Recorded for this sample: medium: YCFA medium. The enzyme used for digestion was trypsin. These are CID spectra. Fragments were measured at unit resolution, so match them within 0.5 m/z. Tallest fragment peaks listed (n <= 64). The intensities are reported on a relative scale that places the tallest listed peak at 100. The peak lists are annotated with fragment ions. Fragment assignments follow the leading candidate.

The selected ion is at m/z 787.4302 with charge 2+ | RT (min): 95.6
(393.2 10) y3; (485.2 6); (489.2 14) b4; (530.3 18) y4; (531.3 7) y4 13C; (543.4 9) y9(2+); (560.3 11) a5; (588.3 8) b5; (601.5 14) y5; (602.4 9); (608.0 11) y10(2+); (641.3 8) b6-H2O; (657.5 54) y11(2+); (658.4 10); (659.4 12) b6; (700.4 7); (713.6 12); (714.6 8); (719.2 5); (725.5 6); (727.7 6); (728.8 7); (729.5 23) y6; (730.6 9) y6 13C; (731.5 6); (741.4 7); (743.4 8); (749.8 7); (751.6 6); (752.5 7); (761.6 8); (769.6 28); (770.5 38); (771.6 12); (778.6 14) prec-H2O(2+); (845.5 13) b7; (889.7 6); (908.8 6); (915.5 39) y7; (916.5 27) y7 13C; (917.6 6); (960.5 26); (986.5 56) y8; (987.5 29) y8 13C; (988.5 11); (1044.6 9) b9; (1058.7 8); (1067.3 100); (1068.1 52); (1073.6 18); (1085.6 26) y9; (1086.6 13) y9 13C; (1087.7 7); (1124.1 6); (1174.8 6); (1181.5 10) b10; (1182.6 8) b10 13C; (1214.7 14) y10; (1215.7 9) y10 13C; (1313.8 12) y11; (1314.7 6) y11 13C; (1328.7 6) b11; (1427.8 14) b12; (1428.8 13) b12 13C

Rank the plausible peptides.
1. FIVEVAWQAHFVK (prob. 0.99)

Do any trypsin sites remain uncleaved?
None were missed.

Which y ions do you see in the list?
y3, y4, y5, y6, y7, y8, y9, y10 and y11.

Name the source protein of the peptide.
Phosphoenolpyruvate carboxykinase (ATP) (pckA, A0A1M6AEM9, Butyrivibrio fibrisolvens), residues 130 to 142 (not unique: other genes encoding it, 1).